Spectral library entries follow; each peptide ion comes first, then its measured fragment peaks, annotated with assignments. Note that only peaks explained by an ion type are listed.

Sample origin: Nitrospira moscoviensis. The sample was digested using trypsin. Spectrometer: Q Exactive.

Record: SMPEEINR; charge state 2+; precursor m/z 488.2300
70.066 (999) "imm P"
84.045 (91) "imm E-18"
86.097 (606) "imm L/I"
87.056 (115) "imm N"
102.055 (145) "imm E"
158.091 (87) "y(1)-17"
175.118 (278) "y(1)"
191.083 (423) "a(2)"
219.080 (75) "b(2)"
356.144 (107) "int PEE"
379.193 (516) "y(6)^2+"
402.243 (141) "y(3)"
531.285 (311) "y(4)"
660.330 (450) "y(5)"
757.378 (359) "y(6)"
Confidence in the match: high, 98%

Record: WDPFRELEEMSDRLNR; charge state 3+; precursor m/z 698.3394
158.092 (58) "y(1)-17"
159.092 (230) "imm W"
175.120 (285) "y(1)"
279.678 (340) "y(4)^2+"
289.163 (64) "y(2)"
302.115 (48) "b(2)"
402.247 (68) "y(3)"
446.229 (244) "y(7)^2+"
510.751 (97) "y(8)^2+"
597.967 (999) "y(14)^3+"
643.361 (52) "int PFREL"
656.355 (51) "y(5)-17"
687.325 (75) "y(11)-18^2+"
696.332 (52) "y(11)^2+"
743.382 (104) "y(6)-17"
772.403 (82) "int PFRELE"
887.936 (124) "y(14)-17^2+"
Confidence in the match: high, 99%

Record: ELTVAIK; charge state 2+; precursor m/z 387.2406
72.081 (174) "imm V"
74.060 (81) "imm T"
84.045 (58) "imm E-18"
84.081 (75) "imm K-17"
86.097 (999) "imm L/I"
102.055 (41) "a(1)"
129.102 (109) "y(1)-18"
130.086 (61) "y(1)-17"
147.112 (159) "y(1)"
157.133 (44) "int AI-28"
173.128 (72) "int TV-28"
185.127 (14) "int AI"
201.123 (46) "int TV"
215.138 (101) "a(2)"
225.123 (23) "b(2)-18"
243.133 (25) "b(2)"
260.195 (51) "y(2)"
272.162 (43) "int TVA"
326.169 (33) "b(3)-18"
331.232 (100) "y(3)"
430.301 (35) "y(4)"
531.348 (44) "y(5)"
Confidence in the match: high, 98%

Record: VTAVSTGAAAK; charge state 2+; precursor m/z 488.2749
72.081 (999) "imm V"
74.060 (82) "imm T"
84.081 (228) "imm K-17"
129.102 (335) "y(1)-18"
130.086 (33) "y(1)-17"
143.117 (149) "int AV-28"
145.096 (124) "int TA-28"
147.112 (137) "y(1)"
171.112 (68) "int AV"
173.092 (167) "int TA"
173.128 (577) "a(2)"
183.112 (504) "b(2)-18"
187.107 (27) "int VS"
200.139 (34) "y(2)-18"
201.122 (269) "b(2)"
209.127 (30) "y(5)^2+"
218.149 (90) "y(2)"
230.112 (35) "int TGA"
254.148 (399) "b(3)-18"
272.159 (79) "b(3)"
289.185 (129) "y(3)"
317.144 (32) "int STGA"
360.222 (43) "y(4)"
417.244 (120) "y(5)"
518.291 (100) "y(6)"
605.323 (441) "y(7)"
704.390 (194) "y(8)"
775.426 (248) "y(9)"
876.474 (78) "y(10)"
Confidence in the match: high, 99%